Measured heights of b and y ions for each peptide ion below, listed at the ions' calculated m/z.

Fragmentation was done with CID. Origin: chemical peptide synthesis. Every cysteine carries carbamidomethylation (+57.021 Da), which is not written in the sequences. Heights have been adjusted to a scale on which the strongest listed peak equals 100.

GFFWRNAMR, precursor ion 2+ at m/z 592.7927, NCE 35
175.119 22 y(1)
205.097 6 b(2)
246.123 2 y(4)²⁺
306.159 18 y(2)
324.174 3 y(5)²⁺
347.677 1 b(5)²⁺
352.166 20 b(3)
377.197 11 y(3)
404.698 2 b(6)²⁺
417.214 13 y(6)²⁺
440.217 3 b(7)²⁺
490.748 13 y(7)²⁺
491.239 65 y(4)
505.737 4 b(8)²⁺
538.245 9 b(4)
564.282 23 y(8)²⁺
647.341 4 y(5)
694.346 25 b(5)
808.389 11 b(6)
833.420 4 y(6)
879.426 26 b(7)
980.488 2 y(7)
1010.466 100 b(8)

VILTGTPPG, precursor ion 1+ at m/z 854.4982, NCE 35
270.145 100 y(3)
326.244 2 b(3)
371.193 6 y(4)
427.292 4 b(4)
428.214 3 y(5)
484.313 3 b(5)
529.262 8 y(6)
585.361 77 b(6)
642.346 11 y(7)
682.413 8 b(7)
755.430 10 y(8)
779.466 2 b(8)

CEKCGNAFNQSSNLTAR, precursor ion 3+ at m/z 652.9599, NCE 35
246.156 11 y(2)
290.081 5 b(2)
347.204 29 y(3)
375.139 3 b(6)²⁺
410.657 10 b(7)²⁺
418.175 5 b(3)
438.730 5 y(8)²⁺
460.288 16 y(4)
484.192 25 b(8)²⁺
495.752 27 y(9)²⁺
541.213 29 b(9)²⁺
569.286 19 y(10)²⁺
574.331 23 y(5)
578.206 3 b(4)
605.242 84 b(10)²⁺
635.228 33 b(5)
661.363 60 y(6)
690.337 3 y(13)²⁺
692.274 5 b(12)²⁺
748.395 100 y(7)
749.271 32 b(6)
770.352 4 y(14)²⁺
805.838 26 b(14)²⁺
820.308 27 b(7)
834.400 15 y(15)²⁺
856.362 14 b(15)²⁺
876.453 34 y(8)
891.880 5 b(16)²⁺
967.376 27 b(8)
990.496 44 y(9)
1081.419 11 b(9)
1137.565 4 y(10)